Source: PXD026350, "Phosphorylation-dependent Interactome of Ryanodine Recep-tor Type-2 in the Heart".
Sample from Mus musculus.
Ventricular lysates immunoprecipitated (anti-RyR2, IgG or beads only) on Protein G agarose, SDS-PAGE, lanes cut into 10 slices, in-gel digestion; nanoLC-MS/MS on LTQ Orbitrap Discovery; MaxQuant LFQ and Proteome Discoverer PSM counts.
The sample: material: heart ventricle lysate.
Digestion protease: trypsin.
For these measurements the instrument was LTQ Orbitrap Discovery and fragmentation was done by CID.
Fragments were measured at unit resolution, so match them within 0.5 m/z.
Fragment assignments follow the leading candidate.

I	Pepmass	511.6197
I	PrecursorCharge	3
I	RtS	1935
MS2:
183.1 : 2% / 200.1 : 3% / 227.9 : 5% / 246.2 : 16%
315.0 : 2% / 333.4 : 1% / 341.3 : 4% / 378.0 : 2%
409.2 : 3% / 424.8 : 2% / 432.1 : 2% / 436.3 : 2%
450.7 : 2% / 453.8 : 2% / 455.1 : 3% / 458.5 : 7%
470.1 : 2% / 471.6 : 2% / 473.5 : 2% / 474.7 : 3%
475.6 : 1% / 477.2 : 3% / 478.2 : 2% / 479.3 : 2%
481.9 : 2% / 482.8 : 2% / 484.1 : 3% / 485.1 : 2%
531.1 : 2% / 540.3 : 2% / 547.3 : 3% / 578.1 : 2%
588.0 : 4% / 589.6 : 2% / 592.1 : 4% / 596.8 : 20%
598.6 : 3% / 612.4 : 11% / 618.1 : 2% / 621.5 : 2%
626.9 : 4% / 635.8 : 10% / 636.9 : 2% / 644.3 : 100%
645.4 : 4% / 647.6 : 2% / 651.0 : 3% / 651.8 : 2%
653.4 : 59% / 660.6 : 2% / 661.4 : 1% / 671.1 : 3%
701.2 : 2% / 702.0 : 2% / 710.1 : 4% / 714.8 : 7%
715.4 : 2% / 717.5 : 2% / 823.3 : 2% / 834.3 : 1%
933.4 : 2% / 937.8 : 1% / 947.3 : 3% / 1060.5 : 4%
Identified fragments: y2 +VK 246.2, y7²⁺ 409.2, y9²⁺ +M[+15.9949]D 540.3, y10²⁺ +L 596.8, y11²⁺ +L 653.4, y12²⁺ +L 710.1, b3 +NLL 341.3, b11²⁺ 644.3, a2 200.1, b11-H2O²⁺ or b11-NH3²⁺ 635.8
Suggested sequence: NLLLM[+15.9949]DKEKADVK [0.99]
PTMs: oxidation on M5 | Calculated mass: 1531.8280 Da | Precursor error: +6.1 ppm | Backbone bonds with an ion: 6 of 12 | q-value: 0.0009 | Source protein: Ryanodine receptor 2 (Ryr2, E9Q401) | Protein positions: 313-325 | Stretches of unproven order: M5-D6, K7-D11, V12-K13